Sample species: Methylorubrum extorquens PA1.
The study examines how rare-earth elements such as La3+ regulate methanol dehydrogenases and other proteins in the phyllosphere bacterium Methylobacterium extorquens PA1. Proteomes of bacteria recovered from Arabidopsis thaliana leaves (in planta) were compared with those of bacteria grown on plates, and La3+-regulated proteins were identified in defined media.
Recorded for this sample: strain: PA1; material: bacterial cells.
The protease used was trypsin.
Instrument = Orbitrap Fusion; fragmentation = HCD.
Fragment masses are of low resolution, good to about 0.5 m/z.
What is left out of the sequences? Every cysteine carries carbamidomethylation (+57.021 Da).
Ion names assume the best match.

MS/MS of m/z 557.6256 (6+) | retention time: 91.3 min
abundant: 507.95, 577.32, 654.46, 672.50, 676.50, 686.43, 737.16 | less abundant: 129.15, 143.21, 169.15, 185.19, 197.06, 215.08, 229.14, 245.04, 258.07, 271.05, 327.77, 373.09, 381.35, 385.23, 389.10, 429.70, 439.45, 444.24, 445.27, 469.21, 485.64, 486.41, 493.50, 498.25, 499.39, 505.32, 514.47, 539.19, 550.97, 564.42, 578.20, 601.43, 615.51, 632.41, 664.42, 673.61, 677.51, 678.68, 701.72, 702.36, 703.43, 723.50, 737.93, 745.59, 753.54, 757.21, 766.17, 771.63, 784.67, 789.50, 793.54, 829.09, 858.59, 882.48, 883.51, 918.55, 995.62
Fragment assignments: y4 (469.21) | y5 +Y (632.41) | y6 +L (745.59) | y7 +L (858.59) | y9++ +GV (507.95) | y12++ +DEL (686.43) | y14++ +GI (771.63) | y15++ +D (829.09) | b8++ (493.50) | b9++ +D (550.97) | b11++ +EN (672.50) | b12++ +E (737.16) | b13++ +I (793.54)
Proposed sequence: VQEHQHILDENEIVDGIDELGVLLYGHKK [high]
Mods: none
Formula: C148H234N40O48
Bonds covered: 13 of 28
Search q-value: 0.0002
Residues whose order the peaks leave open: V1-L8, E10-N11, G16-I17, D18-L20, G21-V22, G26-K29